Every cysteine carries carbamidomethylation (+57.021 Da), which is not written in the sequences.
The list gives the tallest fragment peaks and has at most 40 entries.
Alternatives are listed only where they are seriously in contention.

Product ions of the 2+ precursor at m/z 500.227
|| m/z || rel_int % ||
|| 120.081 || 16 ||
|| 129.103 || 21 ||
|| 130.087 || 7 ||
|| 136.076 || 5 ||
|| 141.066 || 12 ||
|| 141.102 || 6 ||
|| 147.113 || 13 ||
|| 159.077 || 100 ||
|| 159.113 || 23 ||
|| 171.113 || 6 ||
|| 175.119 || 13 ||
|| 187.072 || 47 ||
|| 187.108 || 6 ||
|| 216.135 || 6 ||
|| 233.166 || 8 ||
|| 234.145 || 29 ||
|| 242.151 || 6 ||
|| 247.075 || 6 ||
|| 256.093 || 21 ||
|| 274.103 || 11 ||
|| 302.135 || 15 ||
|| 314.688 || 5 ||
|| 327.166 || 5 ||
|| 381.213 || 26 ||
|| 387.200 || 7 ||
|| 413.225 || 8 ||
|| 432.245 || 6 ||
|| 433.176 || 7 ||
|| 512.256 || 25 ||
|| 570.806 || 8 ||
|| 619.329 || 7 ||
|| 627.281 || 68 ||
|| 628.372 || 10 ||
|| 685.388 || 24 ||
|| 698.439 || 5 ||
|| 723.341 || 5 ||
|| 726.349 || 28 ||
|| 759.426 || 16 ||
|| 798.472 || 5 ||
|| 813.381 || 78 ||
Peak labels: y1 +K at 147.113; y2 +S at 234.145; y3 +F at 381.213; y4 +M at 512.256; y5 +D at 627.281; y6 +V at 726.349; y7 +S at 813.381; b2 +DA at 187.072; b3 +S at 274.103; y1-H2O at 129.103; y1-NH3 at 130.087; y2-H2O at 216.135; b3-H2O at 256.093; a2 at 159.077; int SV-CO at 159.113; int SV at 187.108; int DM at 247.075; int SVD at 302.135; int SVDM at 433.176; imm F at 120.081
Candidate sequences: {"DASVDMFSK": 0.99}
Modified residues: none; Monoisotopic mass: 998.4379 Da; Explained intensity: 77%; Bonds covered: 7 of 8; From protein: Thioredoxin domain-containing protein 9 (TXNDC9, O14530); Protein's organism: Homo sapiens; Observed mass: 998.439 Da; Order taken from the database: D1-A2

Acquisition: Taxonomy: Homo sapiens. Peptide fragmentation: HCD.